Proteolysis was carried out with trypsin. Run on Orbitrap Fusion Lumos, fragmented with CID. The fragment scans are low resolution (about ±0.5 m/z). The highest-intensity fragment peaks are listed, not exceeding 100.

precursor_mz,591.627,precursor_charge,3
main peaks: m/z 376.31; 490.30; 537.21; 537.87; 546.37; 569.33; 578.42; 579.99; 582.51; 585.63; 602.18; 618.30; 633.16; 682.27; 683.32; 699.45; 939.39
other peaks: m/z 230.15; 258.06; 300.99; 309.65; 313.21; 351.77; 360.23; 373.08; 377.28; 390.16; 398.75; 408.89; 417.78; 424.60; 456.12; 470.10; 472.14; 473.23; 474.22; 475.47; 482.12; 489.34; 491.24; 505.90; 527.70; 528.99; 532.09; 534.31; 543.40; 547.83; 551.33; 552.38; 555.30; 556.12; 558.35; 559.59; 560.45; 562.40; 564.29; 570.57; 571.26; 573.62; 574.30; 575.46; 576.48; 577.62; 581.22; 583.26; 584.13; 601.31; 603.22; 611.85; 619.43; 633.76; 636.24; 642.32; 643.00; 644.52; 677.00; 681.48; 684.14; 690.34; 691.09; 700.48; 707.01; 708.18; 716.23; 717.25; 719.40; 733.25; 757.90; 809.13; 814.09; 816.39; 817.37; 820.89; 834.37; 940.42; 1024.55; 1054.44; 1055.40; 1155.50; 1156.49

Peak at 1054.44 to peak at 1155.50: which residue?
The residue mass of threonine (T) is 101.05, which matches the gap of 101.06.

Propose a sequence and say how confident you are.
(+229.16)-SAYMPC(+57.02)DTQNK(+229.16)
Conf.: near certain

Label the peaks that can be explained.
b_4 682.27; y_7^2 546.37; y_2 490.30; b_8^2 578.42; p-H2O^3 585.63; y_1 376.31; b_10^2 699.45; y_7-H2O^2 537.21; b_8-H2O^2 569.33; b_4+i 683.32; y_3 618.30; b_6 939.39; b_3 551.33; y_5-H2O^2 408.89; b_7 1054.44; b_9^2 642.32; y_2+i 491.24; b_7^2 527.70; y_2-NH3 473.23; b_8 1155.50; y_3+i 619.43; y_5^2 417.78; y_3-NH3 601.31; y_5 834.37; y_4 719.40; b_6+i 940.42; y_8^2 611.85; y_1+i 377.28; y_5-H2O 816.39; b_7+i 1055.40; b_8+i 1156.49; b_3+i 552.38

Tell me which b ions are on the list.
b3, b4, b6, b7, b8, b9 and b10.

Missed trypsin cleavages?
None were missed.

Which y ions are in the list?
y1, y2, y3, y4, y5, y7 and y8.